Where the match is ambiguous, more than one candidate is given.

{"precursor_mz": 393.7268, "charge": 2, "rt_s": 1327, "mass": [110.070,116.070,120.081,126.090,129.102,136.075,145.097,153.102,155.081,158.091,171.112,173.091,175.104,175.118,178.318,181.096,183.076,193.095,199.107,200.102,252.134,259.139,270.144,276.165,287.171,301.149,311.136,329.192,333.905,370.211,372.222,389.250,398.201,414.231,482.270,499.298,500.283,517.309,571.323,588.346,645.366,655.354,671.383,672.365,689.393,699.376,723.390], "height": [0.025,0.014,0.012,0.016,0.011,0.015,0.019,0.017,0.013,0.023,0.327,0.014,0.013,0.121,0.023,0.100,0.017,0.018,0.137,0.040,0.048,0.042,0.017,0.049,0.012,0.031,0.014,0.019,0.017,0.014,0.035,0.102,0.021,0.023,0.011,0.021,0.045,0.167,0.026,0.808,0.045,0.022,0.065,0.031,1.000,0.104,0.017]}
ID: PTAQLTR
Assignment confidence: almost certain
Molecular formula: C33H59N11O11
Theoretical neutral mass: 785.4396 Da
Mass error: -0.6 ppm
Precursor neutral mass: 785.439 Da
Termini: one end was not made by the enzyme
Order not shown by the fragments: none
Assigned peaks: int TA-CO (145.097) | int TA-H2O (155.081) | y1-NH3 (158.091) | a2 (171.112) | int TA (173.091) | y1 (175.118) | b2-H2O (181.096) | b2 (199.107) | int AQ (200.102) | b3-H2O (252.134) | y2-NH3 (259.139) | b3 (270.144) | y2 (276.165) | int TAQ (301.149) | y3-NH3 (372.222) | y3 (389.250) | b4 (398.201) | int TAQL (414.231) | y4-H2O (499.298) | y4-NH3 (500.283) | y4 (517.309) | y5-NH3 (571.323) | y5 (588.346) | y6-H2O (671.383) | y6-NH3 (672.365) | y6 (689.393)

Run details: The study covers Yarrowia lipolytica and Rhodotorula toruloides. Experimental condition: strain: IFO0880; material: cells; method: label-free data-dependent acquisition, Orbitrap Fusion Lumos. The digestion used trypsin. The fragmentation method was HCD.